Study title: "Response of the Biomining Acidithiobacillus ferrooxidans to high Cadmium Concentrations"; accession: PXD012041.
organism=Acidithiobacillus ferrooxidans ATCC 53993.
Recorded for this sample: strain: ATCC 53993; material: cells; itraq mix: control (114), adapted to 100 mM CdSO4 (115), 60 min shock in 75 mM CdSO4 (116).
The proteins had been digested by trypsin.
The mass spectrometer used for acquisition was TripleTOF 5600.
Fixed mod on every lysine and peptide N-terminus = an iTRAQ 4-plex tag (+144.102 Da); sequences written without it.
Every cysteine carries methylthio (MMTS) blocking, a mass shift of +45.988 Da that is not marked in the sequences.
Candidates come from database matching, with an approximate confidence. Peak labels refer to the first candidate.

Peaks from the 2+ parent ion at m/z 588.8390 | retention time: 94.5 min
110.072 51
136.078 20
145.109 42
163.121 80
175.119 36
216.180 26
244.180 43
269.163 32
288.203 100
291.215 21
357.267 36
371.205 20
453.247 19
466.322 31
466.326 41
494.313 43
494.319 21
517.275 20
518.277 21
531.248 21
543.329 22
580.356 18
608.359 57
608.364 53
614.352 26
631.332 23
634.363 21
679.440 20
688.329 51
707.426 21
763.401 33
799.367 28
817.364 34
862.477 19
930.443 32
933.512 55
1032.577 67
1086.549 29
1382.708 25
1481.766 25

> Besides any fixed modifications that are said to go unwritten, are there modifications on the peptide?
Nope.

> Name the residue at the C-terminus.
R, arginine.

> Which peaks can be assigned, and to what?
175.119 [y1 +R], 634.363 [y5], 763.401 [y6 +E], 862.477 [y7 +V], 933.512 [y8 +A], 244.180 [b1 +V], 543.329 [b4 +AVE], 614.352 [b5 +A], 216.180 [a1], 145.109 [tag ion]

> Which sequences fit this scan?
{"VAVEAFLQR": 0.99}

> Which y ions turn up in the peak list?
y1, y5, y6, y7 and y8.